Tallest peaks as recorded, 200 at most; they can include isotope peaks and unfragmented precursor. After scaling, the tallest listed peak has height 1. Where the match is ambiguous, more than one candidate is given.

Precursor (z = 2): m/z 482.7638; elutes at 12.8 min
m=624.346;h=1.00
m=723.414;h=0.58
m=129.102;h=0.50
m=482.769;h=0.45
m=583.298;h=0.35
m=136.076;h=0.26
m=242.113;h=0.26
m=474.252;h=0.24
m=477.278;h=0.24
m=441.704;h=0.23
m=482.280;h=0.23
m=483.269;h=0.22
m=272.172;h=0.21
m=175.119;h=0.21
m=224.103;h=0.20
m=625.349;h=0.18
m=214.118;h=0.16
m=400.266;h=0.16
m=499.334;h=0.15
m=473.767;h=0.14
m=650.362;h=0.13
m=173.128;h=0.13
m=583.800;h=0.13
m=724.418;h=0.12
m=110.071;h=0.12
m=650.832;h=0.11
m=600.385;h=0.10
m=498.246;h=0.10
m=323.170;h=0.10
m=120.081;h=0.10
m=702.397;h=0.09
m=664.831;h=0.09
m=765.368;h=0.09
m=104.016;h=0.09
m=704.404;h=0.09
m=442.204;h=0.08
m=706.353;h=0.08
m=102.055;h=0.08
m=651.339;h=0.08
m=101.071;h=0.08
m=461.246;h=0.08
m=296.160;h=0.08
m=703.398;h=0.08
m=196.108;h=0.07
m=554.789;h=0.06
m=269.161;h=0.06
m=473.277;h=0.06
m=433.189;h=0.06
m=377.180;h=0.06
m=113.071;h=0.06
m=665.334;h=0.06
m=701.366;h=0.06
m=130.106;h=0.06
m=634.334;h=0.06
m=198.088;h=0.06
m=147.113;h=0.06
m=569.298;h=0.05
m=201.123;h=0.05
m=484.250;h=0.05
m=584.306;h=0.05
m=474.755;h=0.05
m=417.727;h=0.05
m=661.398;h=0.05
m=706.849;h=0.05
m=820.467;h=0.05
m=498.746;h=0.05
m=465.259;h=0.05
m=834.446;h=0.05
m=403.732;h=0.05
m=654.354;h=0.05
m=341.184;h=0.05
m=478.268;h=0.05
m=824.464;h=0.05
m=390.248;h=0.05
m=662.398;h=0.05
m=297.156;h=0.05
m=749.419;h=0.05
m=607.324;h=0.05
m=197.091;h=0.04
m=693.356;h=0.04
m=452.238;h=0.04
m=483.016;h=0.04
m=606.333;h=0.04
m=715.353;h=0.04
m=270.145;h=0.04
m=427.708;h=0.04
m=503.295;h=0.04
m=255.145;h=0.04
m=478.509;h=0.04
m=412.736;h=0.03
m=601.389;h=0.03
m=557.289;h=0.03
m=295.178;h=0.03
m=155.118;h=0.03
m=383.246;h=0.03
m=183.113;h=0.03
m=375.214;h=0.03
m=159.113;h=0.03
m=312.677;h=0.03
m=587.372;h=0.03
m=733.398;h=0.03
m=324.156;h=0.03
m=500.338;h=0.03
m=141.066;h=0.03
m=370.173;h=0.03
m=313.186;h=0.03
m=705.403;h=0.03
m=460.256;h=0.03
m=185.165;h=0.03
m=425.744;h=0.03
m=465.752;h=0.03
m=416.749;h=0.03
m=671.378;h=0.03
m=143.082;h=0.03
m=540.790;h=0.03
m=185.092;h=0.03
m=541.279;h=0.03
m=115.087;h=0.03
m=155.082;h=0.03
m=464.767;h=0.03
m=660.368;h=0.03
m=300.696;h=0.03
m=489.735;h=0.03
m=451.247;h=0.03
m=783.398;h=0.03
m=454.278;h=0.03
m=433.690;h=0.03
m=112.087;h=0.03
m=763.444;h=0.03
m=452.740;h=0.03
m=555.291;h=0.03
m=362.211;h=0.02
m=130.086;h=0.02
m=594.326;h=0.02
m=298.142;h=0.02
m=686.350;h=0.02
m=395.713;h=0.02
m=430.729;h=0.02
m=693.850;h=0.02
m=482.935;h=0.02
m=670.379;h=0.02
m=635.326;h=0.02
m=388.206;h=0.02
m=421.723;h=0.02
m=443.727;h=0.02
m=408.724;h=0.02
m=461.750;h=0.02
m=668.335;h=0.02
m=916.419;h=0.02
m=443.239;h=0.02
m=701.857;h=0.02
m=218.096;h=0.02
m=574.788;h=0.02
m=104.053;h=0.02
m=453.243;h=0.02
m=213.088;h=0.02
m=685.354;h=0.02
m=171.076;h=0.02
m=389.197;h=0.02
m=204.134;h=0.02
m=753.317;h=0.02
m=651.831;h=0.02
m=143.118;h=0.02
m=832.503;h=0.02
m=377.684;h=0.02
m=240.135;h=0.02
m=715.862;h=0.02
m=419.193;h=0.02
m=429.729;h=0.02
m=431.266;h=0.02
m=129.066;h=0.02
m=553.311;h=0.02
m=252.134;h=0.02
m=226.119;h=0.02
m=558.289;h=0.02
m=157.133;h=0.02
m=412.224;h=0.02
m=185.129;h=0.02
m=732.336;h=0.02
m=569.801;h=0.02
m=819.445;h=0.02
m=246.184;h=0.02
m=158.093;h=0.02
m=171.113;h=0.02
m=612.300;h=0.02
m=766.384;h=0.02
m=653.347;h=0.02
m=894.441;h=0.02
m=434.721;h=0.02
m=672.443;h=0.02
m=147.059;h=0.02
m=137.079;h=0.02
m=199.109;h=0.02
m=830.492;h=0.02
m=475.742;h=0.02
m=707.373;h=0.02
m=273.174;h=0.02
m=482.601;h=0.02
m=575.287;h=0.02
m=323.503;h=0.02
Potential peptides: {"(+26.02)-NTVFSSKR": "85%"}
Calculated monoisotopic mass: 963.5138 Da; Precursor mass error: -0.8 ppm; Backbone bonds with an ion: 6 of 7; Protein: Chaperone protein DnaK (dnaK, B2UKV6); Position in protein: 64-71; Species: Akkermansia muciniphila
Fragment matches: y1+ (175.119), y3+ (390.248), y4+ (477.278), y5+ (624.346), y5++ (312.677), y6+ (723.414), y6++ (362.211), y7+ (824.464), y7++ (412.736), b1+ (141.066), b2+ (242.113), b3+ (341.184), b7++ (395.713), y1-NH3+ (158.093), y4-NH3+ (460.256), y5-H2O+ (606.333), y5-NH3+ (607.324), y7-H2O++ (403.732), b2-H2O+ (224.103), b3-H2O+ (323.170), b3-NH3+ (324.156), a1+ (113.071), a2+ (214.118), a3+ (313.186), parent-NH3++ (474.252), internal-TV-CO (173.128), internal-TV-H2O (183.113), internal-TV (201.123), R-NH3 immonium (112.087), F immonium (120.081), parent-NH3++ iso1 (474.755), y5+ iso1 (625.349), y6+ iso1 (724.418)

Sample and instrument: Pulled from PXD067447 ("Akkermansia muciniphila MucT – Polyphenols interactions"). The material is from Akkermansia muciniphila ATCC BAA-835. Conditions of this sample: strain: MucT (ATCC BAA-835); material: cells; medium: basal medium; treatment: vehicle control; time: 21 h. Protease: trypsin. Run on Orbitrap Exploris 480, fragmented with HCD.